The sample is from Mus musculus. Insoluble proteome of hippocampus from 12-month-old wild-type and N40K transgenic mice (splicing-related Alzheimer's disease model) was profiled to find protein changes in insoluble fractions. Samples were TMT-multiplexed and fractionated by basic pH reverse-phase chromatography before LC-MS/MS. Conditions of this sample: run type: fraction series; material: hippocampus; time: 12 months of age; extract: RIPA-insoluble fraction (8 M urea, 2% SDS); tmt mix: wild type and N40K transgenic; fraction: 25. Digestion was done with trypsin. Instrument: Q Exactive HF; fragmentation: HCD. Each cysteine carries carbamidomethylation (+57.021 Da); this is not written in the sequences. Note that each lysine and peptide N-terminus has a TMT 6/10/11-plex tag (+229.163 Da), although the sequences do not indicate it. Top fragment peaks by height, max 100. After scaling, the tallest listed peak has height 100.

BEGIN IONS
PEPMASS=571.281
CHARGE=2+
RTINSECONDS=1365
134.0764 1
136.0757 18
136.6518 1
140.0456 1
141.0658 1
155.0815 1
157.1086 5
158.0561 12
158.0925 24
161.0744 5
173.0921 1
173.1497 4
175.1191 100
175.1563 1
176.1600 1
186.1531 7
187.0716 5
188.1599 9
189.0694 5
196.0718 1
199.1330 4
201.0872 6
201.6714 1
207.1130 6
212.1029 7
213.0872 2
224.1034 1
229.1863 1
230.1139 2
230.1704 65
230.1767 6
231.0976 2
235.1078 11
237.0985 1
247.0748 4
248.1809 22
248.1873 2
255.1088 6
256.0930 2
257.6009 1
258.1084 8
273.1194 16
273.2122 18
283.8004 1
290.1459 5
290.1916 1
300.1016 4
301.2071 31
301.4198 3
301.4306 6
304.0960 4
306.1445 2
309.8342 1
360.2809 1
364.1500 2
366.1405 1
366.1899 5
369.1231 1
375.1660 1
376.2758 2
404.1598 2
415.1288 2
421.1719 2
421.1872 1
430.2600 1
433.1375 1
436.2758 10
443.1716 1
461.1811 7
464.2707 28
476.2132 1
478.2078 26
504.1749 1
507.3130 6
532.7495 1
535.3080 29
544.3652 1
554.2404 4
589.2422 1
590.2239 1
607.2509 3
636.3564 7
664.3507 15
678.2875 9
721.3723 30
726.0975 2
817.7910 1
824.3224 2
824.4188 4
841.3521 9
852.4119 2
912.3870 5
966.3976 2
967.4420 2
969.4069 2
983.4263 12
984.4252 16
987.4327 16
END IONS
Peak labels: y1 (175.1191); y2 (290.1459); y3 (421.1872); y4 (478.2078); y5 (607.2509); y6 (678.2875); y7 (841.3521); b1 (301.2071); b2 (464.2707); b3 (535.3080); b4 (664.3507); b5 (721.3723); b6 (852.4119); b7 (967.4420); y1-H2O (157.1086); y1-NH3 (158.0925); y2-NH3 (273.1194); y3-NH3 (404.1598); y4-NH3 (461.1811); y4-NH3++ (231.0976); y5-H2O (589.2422); y5-NH3 (590.2239); y7-NH3 (824.3224); a1 (273.2122); a2 (436.2758); a3 (507.3130); a4 (636.3564); a6 (824.4188); internal GM-CO (161.0744); internal AE-CO (173.0921); internal EG (187.0716); internal GM (189.0694); internal AE (201.0872); internal YA-CO (207.1130); internal YA (235.1078); internal MN[Deamidated] (247.0748); internal AEG (258.1084); internal GMN[Deamidated] (304.0960); internal YAE (364.1500); internal YAEG (421.1719); internal EGMN[Deamidated] (433.1375); Y immonium (136.0757); whole tag (230.1704)
Peptide call: AYAEGMN[Deamidated]R, high
PTMs: deamidation on N7
Formula: C45[13C]4H77N12[15N]O16S
Intensity explained: 73%
Backbone bonds with an ion: 7 of 7
Source protein: Citrate synthase, mitochondrial (Cs, Q9CZU6)
Location: 184-191
Organism: Mus musculus
Neutral mass: 1140.547 Da
Stretches of unproven order: none